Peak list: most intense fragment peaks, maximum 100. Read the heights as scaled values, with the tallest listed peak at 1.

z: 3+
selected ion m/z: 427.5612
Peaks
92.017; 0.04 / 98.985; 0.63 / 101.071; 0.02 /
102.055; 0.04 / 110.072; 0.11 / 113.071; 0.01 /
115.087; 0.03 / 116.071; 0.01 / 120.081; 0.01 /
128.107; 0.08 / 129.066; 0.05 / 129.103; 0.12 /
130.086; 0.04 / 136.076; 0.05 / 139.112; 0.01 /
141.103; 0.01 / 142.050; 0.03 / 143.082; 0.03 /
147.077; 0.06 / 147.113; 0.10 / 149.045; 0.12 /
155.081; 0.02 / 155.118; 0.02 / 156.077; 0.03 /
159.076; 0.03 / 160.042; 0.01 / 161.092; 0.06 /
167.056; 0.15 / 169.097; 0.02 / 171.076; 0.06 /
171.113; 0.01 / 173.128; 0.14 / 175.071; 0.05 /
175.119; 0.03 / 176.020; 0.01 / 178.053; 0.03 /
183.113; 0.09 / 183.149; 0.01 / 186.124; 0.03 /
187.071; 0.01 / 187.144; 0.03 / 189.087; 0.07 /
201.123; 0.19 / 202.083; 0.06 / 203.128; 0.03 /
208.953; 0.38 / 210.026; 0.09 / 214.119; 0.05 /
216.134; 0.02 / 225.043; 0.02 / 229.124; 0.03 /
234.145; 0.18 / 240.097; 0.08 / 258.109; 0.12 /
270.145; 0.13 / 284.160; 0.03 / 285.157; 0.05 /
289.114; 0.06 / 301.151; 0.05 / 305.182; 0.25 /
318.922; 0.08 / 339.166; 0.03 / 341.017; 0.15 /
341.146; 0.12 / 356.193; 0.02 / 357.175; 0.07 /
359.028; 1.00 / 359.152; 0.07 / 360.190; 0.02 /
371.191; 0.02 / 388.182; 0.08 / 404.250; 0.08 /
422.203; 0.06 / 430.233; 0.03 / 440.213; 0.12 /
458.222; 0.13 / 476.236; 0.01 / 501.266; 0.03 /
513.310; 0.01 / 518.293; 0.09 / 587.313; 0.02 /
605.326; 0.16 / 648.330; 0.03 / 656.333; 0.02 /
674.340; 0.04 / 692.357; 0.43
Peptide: VTSSTISSNVASK (confident, 99%)
PTMs: none
Molecular formula: C52H93N15O22
Theoretical neutral mass: 1279.6620 Da
Share of listed intensity explained: 35%
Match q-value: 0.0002
Species: Homo sapiens
Specificity: one end was not made by the enzyme
Order not shown by the fragments: V1-T2, S3-T5
Annotation:
| m/z | ion |
|---|---|
| 147.113 | y1 +K |
| 234.145 | y2 +S |
| 305.182 | y3 +A |
| 404.250 | y4 +V |
| 518.293 | y5 +N |
| 605.326 | y6 +S |
| 692.357 | y7 +S |
| 201.123 | b2 +VT |
| 476.236 | b5 +SST |
| 129.103 | y1-H2O |
| 130.086 | y1-NH3 |
| 216.134 | y2-H2O |
| 501.266 | y5-NH3 |
| 587.313 | y6-H2O |
| 674.340 | y7-H2O |
| 183.113 | b2-H2O |
| 270.145 | b3-H2O |
| 357.175 | b4-H2O |
| 458.222 | b5-H2O |
| 173.128 | a2 |
| 285.157 | int NVA |
| 289.114 | int SSN |
| 301.151 | int SNV |
| 388.182 | int SSNV |

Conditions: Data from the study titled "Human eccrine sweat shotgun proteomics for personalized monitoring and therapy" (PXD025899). The specimen is from Homo sapiens. The sample: material: eccrine sweat; clinical group: healthy. Proteolysis: trypsin. Instrument: Q Exactive Plus. Where isotope peaks gave a fragment's charge, it was converted to its singly charged m/z.